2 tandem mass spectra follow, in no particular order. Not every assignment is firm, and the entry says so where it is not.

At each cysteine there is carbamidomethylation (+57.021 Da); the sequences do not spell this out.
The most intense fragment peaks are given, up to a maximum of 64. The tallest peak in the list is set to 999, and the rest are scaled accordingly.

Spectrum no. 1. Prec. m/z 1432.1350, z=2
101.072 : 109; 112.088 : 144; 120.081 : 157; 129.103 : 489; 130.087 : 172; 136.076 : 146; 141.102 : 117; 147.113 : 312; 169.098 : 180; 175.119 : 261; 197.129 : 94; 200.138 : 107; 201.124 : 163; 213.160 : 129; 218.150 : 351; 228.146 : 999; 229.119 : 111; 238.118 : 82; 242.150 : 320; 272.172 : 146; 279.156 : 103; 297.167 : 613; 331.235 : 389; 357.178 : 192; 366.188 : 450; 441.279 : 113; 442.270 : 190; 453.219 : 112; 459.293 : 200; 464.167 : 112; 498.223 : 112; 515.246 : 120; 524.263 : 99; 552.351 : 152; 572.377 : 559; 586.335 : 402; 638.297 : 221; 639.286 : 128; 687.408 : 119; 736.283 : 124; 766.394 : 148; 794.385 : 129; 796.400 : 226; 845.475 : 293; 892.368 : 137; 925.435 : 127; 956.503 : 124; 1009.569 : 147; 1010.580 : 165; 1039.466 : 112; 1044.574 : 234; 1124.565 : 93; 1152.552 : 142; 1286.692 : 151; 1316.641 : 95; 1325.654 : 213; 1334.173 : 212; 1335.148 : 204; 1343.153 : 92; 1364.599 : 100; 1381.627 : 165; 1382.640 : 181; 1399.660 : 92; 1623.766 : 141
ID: RAS[Phospho]S[Phospho]SANGVMNINDLEAQGTDLQIAK
Posterior probability: 75%
Other candidates: RAS[Phospho]SS[Phospho]ANGVMNINDLEAQGTDLQIAK (prob. 20%)
Annotation, taking the likeliest candidate: [(147.113, "y1"), (218.150, "y2"), (331.235, "y3"), (459.293, "y4"), (572.377, "y5"), (687.408, "y6"), (845.475, "y8"), (1044.574, "y10"), (1286.692, "y12"), (228.146, "b2"), (129.103, "y1-18"), (130.087, "y1-17"), (200.138, "y2-18"), (201.124, "y2-17"), (442.270, "y4-17"), (956.503, "y9-17"), (297.167, "b3-98"), (464.167, "b4-98"), (736.283, "b7-98"), (892.368, "b9-98"), (229.119, "DL internal"), (242.150, "LQ internal"), (357.178, "DLQ internal"), (101.072, "imm. Q"), (112.088, "imm. R-17")]

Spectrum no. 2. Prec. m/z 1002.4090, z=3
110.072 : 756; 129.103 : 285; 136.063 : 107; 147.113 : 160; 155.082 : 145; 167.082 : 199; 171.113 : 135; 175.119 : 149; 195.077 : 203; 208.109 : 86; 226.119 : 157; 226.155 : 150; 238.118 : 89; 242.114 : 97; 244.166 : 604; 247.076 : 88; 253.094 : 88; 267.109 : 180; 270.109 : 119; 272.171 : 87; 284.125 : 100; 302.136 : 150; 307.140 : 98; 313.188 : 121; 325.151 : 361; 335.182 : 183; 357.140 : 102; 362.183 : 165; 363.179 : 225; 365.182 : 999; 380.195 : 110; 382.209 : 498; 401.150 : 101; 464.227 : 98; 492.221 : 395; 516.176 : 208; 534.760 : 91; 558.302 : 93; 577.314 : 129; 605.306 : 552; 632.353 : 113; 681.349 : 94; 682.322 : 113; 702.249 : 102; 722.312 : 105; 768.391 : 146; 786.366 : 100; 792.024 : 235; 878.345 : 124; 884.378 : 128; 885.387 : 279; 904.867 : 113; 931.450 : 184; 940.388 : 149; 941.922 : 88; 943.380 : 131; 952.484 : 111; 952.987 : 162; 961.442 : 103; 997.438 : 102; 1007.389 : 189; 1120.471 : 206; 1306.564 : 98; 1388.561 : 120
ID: [Gln->pyro-Glu]-QGTMDPGAHELPGSDTEDHYSDAISS[Phospho]PK
Posterior probability: 85%
Other candidates: none
Chemical formula: C122H182N33O52PS | Monoisotopic mass: 3004.2070 Da | Precursor error: -0.6 ppm | Intensity explained: 43% | Backbone bonds with an ion: 10 of 27
Annotation: [(147.113, "y1"), (244.166, "y2"), (682.322, "y6"), (884.378, "y8"), (943.380, "y17^2"), (270.109, "b3"), (401.150, "b4"), (516.176, "b5"), (878.345, "b9"), (1007.389, "b10"), (1120.471, "b11"), (129.103, "y1-18"), (226.155, "y2-18"), (313.188, "y3-98"), (242.114, "a3"), (226.119, "PGA internal"), (357.140, "PGSD internal"), (362.183, "HEL-18 internal"), (363.179, "PGAH internal"), (380.195, "HEL internal"), (492.221, "PGAHE internal"), (605.306, "PGAHEL internal"), (110.072, "imm. H")]

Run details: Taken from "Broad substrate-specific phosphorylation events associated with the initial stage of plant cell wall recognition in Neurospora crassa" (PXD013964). Origin (species): Neurospora crassa. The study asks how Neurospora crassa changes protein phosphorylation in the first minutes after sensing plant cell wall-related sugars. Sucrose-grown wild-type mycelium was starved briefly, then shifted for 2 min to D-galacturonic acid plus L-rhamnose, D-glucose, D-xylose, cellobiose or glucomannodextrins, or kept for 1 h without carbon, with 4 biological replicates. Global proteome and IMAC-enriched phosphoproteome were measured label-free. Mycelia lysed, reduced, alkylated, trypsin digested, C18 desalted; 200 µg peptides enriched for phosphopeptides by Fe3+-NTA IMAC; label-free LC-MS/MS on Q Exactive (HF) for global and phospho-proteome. Recorded for this sample: strain: FGSC 2489; genotype: wild type; medium: Vogel's salts, pre-grown on 2% sucrose; treatment: D-glucose; dose: 2 mM; time: 2 minute; extract: IMAC phosphopeptide enrichment. Enzyme used for proteolysis: trypsin.